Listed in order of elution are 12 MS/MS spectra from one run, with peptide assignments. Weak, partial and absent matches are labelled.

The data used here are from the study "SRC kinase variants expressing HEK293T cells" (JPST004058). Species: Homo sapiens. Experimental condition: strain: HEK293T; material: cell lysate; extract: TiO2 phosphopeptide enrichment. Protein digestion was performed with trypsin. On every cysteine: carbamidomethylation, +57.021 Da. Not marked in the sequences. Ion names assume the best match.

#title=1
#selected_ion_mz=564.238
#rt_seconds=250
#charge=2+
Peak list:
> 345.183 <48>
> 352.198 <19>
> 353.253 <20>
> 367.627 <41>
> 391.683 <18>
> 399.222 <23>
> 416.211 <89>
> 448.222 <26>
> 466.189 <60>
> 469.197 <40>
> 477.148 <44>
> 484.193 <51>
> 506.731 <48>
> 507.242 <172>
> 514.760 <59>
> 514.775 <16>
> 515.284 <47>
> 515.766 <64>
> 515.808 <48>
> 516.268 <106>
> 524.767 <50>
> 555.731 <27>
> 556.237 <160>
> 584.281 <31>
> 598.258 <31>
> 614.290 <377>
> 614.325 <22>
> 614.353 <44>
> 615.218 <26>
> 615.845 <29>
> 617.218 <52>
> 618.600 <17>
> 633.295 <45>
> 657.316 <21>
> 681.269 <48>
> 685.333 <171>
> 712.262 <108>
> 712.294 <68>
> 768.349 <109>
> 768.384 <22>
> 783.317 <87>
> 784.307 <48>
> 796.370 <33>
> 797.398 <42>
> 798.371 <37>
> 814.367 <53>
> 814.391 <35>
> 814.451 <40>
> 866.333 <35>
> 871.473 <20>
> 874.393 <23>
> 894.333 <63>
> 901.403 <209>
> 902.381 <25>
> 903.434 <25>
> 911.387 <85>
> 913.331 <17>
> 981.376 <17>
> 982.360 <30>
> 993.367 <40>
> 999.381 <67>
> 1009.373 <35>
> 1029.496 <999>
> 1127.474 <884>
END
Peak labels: 448.222 y4+ | 615.218 y5+ | 712.262 y6+ | 783.317 y7+ | 999.381 y9+ | 345.183 b3+ | 416.211 b4+ | 866.333 b8+ | 614.290 y6-H3PO4+ | 685.333 y7-H3PO4+ | 814.367 y8-H3PO4+ | 894.333 y8-H2O+ | 901.403 y9-H3PO4+ | 981.376 y9-H2O+ | 982.360 y9-NH3+ | 768.349 b8-H3PO4+ | 555.731 precursor-NH3++ | 1127.474 precursor+
Match: KSEAPS(ph)GESR - fairly high or KSEAPSGES(ph)R - very low
Mods: phosphorylation on S6; Molecular formula: C41H71N14O21P; Measured neutral mass: 1126.461 Da

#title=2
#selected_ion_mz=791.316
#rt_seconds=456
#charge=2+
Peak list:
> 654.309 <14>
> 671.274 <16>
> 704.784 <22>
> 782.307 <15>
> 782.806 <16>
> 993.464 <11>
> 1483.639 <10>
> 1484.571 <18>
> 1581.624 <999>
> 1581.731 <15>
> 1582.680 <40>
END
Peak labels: 654.309 y7+ | 993.464 y12+ | 782.307 precursor-H2O++ | 782.806 precursor-NH3++ | 1581.624 precursor+
Match: SSGGGY(ph)GGGPAGGHGGNR - low or S(ph)SGGGYGGGPAGGHGGNR - very low or SS(ph)GGGYGGGPAGGHGGNR - very low
Measured neutral mass: 1580.617 Da

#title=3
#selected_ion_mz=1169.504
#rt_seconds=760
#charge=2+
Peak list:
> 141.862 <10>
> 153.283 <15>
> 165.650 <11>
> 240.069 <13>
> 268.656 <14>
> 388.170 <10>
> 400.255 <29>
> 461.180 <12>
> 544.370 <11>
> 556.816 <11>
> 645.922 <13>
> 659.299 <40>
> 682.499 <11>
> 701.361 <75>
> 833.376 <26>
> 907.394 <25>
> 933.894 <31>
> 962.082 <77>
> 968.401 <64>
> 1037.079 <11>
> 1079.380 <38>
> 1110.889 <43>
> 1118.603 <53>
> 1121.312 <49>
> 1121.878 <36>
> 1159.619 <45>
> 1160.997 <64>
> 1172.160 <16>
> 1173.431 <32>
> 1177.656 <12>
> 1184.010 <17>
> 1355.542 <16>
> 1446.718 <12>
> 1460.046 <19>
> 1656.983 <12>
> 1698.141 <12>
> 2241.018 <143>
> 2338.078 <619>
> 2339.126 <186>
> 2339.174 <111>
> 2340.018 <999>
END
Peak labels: 701.361 y7+ | 659.299 b6+ | 833.376 b8+ | 1160.997 precursor-NH3++
Match: VQQSSESSTSSPS(ph)QHEATPGAR - very low or VQQSSESSTSS(ph)PSQHEATPGAR - very low or VQQSSESSTS(ph)SPSQHEATPGAR - very low
Measured neutral mass: 2336.993 Da

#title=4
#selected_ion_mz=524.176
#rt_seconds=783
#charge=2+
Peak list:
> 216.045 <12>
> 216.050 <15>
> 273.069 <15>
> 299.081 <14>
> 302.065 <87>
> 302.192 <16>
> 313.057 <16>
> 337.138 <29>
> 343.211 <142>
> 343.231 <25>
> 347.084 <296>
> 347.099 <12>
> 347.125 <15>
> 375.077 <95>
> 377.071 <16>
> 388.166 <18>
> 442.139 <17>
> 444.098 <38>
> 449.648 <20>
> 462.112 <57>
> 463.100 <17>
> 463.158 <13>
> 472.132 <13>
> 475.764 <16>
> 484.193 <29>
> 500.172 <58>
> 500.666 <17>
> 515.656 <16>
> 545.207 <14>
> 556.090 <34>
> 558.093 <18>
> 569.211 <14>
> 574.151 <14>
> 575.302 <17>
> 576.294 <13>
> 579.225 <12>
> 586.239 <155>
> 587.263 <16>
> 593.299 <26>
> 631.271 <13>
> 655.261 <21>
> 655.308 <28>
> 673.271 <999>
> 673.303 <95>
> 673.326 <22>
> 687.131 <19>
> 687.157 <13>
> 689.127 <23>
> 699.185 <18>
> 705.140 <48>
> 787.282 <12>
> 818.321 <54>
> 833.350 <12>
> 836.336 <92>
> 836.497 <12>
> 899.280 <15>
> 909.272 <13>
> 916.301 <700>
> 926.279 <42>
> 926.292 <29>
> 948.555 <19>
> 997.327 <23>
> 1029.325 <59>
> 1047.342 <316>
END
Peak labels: 343.211 y3+ | 586.239 y4+ | 673.271 y5+ | 337.138 y5++ | 916.301 y6+ | 375.077 b2+ | 462.112 b3+ | 705.140 b4+ | 569.211 y4-NH3+ | 655.261 y5-H2O+ | 899.280 y6-NH3+ | 449.648 y6-H2O++ | 444.098 b3-H2O+ | 687.131 b4-H2O+ | 347.084 a2+ | 515.656 precursor-NH3++ | 1047.342 precursor+
Match: MY(ph)SY(ph)PAR - high
Mods: phosphorylation on Y2 and phosphorylation on Y4; Molecular formula: C40H60N10O17P2S; Source protein: Heterogeneous nuclear ribonucleoproteins C1/C2 (HNRNPC, P07910); Organism: Homo sapiens; Measured neutral mass: 1046.337 Da

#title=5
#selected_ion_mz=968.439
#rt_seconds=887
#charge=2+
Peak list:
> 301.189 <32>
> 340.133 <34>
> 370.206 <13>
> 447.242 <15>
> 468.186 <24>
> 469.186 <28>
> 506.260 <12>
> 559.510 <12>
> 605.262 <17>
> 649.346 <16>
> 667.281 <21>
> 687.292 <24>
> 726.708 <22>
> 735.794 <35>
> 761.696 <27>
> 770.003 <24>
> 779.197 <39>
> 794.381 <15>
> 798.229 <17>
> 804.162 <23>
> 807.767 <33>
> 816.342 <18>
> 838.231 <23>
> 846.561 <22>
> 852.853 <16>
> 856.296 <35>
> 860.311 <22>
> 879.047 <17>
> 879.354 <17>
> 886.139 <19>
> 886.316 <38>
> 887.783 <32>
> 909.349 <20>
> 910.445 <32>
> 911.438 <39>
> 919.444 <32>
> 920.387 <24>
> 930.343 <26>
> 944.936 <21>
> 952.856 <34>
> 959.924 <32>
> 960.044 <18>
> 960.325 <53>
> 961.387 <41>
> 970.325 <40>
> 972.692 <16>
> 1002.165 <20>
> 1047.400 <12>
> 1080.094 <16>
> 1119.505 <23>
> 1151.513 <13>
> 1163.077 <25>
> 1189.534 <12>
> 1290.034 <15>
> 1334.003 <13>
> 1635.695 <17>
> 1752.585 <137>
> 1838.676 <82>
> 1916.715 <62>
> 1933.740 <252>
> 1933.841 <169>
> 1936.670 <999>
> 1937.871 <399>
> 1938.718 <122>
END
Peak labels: 301.189 y3+ | 468.186 y4+ | 794.381 y7+ | 687.292 b7+ | 1635.695 b15+ | 370.206 y4-H3PO4+ | 919.444 precursor-H3PO4++ | 959.924 precursor-NH3++
Match: VGEQDSAPTQEKPTS(ph)PGK - low
Measured neutral mass: 1934.863 Da

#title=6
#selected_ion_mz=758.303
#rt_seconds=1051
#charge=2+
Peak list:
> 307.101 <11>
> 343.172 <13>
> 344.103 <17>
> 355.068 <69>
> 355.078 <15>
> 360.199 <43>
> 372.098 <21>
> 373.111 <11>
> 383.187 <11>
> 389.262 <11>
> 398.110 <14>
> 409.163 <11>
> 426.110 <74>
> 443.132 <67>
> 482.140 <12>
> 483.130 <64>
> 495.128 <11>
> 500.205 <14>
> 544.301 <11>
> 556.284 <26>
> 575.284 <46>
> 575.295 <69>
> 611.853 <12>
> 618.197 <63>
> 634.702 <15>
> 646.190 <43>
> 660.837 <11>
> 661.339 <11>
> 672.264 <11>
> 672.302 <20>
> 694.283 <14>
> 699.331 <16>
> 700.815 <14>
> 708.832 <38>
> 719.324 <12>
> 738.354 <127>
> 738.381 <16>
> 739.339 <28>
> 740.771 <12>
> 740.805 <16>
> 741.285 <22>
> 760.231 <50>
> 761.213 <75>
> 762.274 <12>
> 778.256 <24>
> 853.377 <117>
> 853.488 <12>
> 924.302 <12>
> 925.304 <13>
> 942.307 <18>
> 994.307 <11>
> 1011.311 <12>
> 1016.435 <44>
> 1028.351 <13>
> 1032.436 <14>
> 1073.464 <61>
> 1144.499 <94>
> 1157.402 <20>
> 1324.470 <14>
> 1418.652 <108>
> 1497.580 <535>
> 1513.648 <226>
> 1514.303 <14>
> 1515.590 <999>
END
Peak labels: 360.199 y3+ | 575.284 y5+ | 738.354 y6+ | 853.377 y7+ | 1016.435 y8+ | 1073.464 y9+ | 1144.499 y10+ | 694.283 y11++ | 372.098 b2+ | 443.132 b3+ | 778.256 b6+ | 1028.351 b8+ | 343.172 y3-NH3+ | 500.205 y8-NH3++ | 355.068 b2-NH3+ | 426.110 b3-NH3+ | 482.140 b4-H2O+ | 483.130 b4-NH3+ | 646.190 b5-NH3+ | 760.231 b6-H2O+ | 761.213 b6-NH3+ | 1011.311 b8-NH3+ | 1324.470 b11-NH3+ | 344.103 a2+ | 1515.590 precursor+
Match: QY(ph)AGYDYSQQGR - high
Mods: phosphorylation on Y2; Molecular formula: C62H87N18O25P; Source protein: Protein YIPF5 (YIPF5, Q969M3); Organism: Homo sapiens; Measured neutral mass: 1514.591 Da

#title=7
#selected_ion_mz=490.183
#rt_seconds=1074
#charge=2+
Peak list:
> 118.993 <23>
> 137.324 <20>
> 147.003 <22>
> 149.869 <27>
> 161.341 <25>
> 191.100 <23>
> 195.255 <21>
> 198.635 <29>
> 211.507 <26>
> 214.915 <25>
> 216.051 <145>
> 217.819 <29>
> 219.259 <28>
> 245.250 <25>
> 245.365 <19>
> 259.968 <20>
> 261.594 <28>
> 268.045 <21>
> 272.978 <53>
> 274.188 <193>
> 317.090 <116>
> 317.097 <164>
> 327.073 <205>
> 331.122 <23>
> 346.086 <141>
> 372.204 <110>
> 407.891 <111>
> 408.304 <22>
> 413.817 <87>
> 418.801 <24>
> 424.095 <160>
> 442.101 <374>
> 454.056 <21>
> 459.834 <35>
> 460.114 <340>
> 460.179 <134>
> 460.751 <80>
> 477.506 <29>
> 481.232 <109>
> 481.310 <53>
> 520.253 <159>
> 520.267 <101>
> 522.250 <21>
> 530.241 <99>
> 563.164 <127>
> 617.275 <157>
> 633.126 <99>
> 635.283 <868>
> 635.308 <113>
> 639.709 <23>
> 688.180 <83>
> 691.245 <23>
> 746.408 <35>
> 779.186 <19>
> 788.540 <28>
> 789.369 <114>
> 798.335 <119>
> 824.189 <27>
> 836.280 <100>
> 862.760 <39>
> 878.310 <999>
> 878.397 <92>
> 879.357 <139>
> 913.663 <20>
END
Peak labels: 274.188 y2+ | 520.253 y4+ | 635.283 y5+ | 878.310 y6+ | 460.114 b3+ | 617.275 y5-H2O+ | 327.073 b2-H2O+ | 442.101 b3-H2O+ | 688.180 b5-H2O+ | 317.090 a2+
Match: TY(ph)DMDVR - fairly high
Mods: phosphorylation on Y2; Molecular formula: C37H59N10O17PS; Source protein: Gamma-tubulin complex component 6 (TUBGCP6, Q96RT7); Organism: Homo sapiens; Measured neutral mass: 978.351 Da

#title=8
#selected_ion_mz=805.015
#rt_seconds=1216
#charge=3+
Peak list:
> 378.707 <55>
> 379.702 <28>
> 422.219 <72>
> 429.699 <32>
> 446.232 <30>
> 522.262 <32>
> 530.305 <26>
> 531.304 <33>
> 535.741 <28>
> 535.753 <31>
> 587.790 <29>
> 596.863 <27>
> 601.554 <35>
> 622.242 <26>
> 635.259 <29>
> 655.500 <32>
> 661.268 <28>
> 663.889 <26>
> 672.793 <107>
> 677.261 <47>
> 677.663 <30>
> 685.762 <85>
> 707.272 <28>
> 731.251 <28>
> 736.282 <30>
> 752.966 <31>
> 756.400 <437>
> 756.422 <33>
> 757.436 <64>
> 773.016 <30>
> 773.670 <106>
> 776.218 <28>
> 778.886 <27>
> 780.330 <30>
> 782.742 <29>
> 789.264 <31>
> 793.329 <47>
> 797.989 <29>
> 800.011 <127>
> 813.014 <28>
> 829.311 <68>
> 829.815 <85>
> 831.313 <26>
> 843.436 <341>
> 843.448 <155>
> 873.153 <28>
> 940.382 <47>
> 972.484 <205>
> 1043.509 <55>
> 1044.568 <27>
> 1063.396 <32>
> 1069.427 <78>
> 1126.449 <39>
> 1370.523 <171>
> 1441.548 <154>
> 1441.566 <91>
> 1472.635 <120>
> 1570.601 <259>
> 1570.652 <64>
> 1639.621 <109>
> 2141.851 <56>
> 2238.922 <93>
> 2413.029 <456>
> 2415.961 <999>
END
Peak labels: 530.305 y4+ | 756.400 y6+ | 378.707 y6++ | 843.436 y7+ | 422.219 y7++ | 972.484 y8+ | 1043.509 y9+ | 522.262 y9++ | 672.793 y12++ | 940.382 b8+ | 1069.427 b9+ | 1126.449 b10+ | 1370.523 b12+ | 685.762 b12++ | 1441.548 b13+ | 1570.601 b14+ | 829.311 b15++ | 2238.922 b20+ | 1472.635 b14-H3PO4+ | 1639.621 b15-H2O+ | 780.330 b15-H3PO4++ | 2413.029 precursor+ | 829.815 b15++ isotope
Match: TLRES(ph)DSAEGDEAESPEQQVR - very low or T(ph)LRESDSAEGDEAESPEQQVR - very low or TLRESDS(ph)AEGDEAESPEQQVR - very low
Source protein: DENN domain-containing protein 1A (DENND1A, Q8TEH3); Organism: Homo sapiens; Measured neutral mass: 2412.023 Da

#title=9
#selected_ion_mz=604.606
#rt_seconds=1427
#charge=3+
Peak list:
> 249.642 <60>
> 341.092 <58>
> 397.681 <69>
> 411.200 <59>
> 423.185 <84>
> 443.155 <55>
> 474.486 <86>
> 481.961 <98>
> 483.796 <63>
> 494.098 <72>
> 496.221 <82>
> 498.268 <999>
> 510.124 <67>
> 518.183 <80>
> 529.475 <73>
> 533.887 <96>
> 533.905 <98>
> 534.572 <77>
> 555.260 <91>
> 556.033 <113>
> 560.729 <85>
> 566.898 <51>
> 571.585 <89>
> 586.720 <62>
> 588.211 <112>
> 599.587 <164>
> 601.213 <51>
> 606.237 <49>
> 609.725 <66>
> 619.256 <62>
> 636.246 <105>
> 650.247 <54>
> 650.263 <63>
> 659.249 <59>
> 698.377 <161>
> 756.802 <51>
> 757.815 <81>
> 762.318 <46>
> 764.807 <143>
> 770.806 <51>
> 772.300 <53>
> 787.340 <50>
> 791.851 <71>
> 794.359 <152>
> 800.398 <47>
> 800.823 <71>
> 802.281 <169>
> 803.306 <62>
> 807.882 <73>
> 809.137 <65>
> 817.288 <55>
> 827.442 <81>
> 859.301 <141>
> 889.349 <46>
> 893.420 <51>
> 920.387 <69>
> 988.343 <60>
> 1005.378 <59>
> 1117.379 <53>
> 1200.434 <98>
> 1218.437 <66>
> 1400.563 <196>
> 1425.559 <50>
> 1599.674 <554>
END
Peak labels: 794.359 y6+ | 397.681 y6++ | 893.420 y7+ | 619.256 y9++ | 1400.563 y10+ | 764.807 y11++ | 1599.674 y12+ | 571.585 y13+++
Match: VLAQYY(ph)TVTDEHHR - medium or VLAQY(ph)YTVTDEHHR - very low or VLAQYYT(ph)VTDEHHR - very low
Source protein: Cell growth-regulating nucleolar protein (LYAR, Q9NX58); Organism: Homo sapiens; Measured neutral mass: 1810.796 Da

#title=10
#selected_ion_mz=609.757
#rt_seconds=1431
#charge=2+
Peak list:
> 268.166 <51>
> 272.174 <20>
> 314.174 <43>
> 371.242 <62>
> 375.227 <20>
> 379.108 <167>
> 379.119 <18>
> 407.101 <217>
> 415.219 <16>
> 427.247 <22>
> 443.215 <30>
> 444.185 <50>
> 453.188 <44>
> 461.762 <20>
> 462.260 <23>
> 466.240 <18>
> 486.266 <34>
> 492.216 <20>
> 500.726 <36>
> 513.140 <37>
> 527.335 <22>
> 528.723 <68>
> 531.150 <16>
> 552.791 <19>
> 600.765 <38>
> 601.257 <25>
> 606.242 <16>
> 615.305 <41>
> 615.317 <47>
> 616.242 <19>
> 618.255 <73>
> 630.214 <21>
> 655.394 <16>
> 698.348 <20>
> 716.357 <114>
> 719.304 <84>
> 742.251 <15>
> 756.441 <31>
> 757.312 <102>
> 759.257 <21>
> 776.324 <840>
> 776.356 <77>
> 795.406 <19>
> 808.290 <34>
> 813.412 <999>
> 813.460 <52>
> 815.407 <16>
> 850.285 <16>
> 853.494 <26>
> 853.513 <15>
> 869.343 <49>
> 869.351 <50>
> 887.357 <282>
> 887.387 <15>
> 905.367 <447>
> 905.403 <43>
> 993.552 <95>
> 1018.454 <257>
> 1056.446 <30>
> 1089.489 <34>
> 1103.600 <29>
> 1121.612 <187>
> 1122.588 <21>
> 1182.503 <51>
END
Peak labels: 492.216 b4+ | 606.242 b5+ | 776.356 b7+ | 905.403 b8+ | 887.387 b8-H2O+
Match: FNTENLGES(ph)K - fairly high
Mods: phosphorylation on S9; Molecular formula: C48H76N13O22P; Source protein: Nesprin-1 (SYNE1, Q8NF91); Organism: Homo sapiens; Measured neutral mass: 1217.499 Da

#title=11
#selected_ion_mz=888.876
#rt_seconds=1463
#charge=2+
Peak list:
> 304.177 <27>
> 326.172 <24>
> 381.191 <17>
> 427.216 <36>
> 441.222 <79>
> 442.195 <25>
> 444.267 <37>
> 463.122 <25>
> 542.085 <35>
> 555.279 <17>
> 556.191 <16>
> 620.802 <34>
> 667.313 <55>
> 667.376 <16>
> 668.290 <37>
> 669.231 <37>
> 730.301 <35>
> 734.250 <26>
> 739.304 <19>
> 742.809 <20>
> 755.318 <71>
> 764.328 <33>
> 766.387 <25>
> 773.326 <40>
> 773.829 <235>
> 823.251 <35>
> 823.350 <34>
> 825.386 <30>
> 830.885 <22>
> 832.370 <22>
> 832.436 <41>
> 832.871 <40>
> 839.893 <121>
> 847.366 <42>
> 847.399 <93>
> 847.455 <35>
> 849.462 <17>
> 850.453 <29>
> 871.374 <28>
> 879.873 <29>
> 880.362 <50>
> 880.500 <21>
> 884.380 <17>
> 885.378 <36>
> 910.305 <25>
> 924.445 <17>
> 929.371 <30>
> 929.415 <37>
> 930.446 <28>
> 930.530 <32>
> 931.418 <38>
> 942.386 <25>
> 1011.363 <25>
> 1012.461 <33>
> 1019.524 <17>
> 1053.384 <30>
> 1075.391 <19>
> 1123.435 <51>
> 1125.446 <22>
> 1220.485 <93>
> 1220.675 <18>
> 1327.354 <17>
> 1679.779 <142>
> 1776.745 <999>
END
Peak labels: 441.222 y3+ | 667.313 y5+ | 766.387 y6+ | 773.326 b7+ | 1011.363 b9+ | 929.371 y7-H2O+ | 1019.524 y9-H3PO4+ | 823.350 y14-H2O++ | 556.191 b5-NH3+ | 755.318 b7-H2O+ | 1012.461 b10-H3PO4+ | 839.893 precursor-H3PO4++ | 879.873 precursor-H2O++ | 880.362 precursor-NH3++ | 1776.745 precursor+
Match: (ac)-AENSESLGT(ph)VPEHER - medium or (ac)-AENSES(ph)LGTVPEHER - very low
Source protein: Exocyst complex component 6 (EXOC6, Q8TAG9); Organism: Homo sapiens; Measured neutral mass: 1775.737 Da

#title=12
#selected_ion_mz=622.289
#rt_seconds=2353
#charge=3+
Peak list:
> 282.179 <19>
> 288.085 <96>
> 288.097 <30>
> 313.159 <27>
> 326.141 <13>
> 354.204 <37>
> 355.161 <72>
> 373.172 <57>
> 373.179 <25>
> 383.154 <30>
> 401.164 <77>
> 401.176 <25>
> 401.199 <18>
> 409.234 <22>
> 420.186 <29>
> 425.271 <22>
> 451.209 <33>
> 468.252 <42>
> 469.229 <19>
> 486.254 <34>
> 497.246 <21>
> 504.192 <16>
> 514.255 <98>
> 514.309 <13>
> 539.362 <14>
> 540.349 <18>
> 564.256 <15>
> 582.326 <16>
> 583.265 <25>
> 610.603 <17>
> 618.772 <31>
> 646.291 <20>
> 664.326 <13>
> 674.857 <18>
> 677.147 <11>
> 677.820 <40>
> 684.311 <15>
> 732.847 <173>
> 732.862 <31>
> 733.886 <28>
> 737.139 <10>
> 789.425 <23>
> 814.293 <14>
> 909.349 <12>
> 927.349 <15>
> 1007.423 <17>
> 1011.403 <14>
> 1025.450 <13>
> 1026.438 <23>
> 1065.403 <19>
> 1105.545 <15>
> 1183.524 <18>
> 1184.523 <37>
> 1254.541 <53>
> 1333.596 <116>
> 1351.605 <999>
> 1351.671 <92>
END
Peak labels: 1025.450 y7+ | 1183.524 y9+ | 1254.541 y10+ | 1351.605 y11+ | 732.847 y12++ | 288.085 b3+ | 401.164 b4+ | 514.255 b5+ | 1007.423 y7-H2O+ | 583.265 y9-H2O++ | 618.772 y10-H2O++ | 1333.596 y11-H2O+ | 383.154 b4-H2O+ | 664.326 b7-H2O+ | 373.172 a4+ | 486.254 a5+
Match: GDDLLPAGTEDY(ph)IHIR - fairly high
Mods: phosphorylation on Y12; Molecular formula: C78H122N21O30P; Measured neutral mass: 1863.845 Da